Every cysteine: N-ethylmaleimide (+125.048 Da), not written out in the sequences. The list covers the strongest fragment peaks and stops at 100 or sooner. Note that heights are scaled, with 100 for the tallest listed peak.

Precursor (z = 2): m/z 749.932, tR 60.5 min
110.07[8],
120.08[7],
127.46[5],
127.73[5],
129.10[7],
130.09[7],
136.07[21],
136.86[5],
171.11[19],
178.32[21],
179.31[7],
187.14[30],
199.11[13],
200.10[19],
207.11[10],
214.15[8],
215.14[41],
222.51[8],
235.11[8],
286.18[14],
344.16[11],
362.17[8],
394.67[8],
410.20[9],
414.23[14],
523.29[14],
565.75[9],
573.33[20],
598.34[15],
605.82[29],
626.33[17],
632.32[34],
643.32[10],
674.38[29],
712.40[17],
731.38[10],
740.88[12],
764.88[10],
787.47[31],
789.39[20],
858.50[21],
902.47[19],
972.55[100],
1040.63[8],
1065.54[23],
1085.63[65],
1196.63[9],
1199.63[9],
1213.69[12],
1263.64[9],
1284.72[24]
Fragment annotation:
y5: 573.33
y6: 674.38
y7: 787.47
y8: 858.50
y9: 972.55
y10: 1085.63
y11: 1213.69
y12: 1284.72
b2: 215.14
b3: 286.18
b4: 414.23
b7: 712.40
y1-H2O: 129.10
y1-NH3: 130.09
y11-H2O++: 598.34
a2: 187.14
int AQ: 200.10
Peptide candidates:
#1 TLAQINALTGQQLK	99%
Mods: none
Formula: C65H115N19O21
Bonds covered: 8 of 13
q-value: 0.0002
Order not fixed by the main ion series: T1-L2, G10-K14

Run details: Organisms in this study: Yarrowia lipolytica and Rhodotorula toruloides. Conditions of this sample: strain: IFO0880; material: cells; method: label-free data-dependent acquisition, Orbitrap Fusion Lumos. Protease used: trypsin. Fragmented by HCD.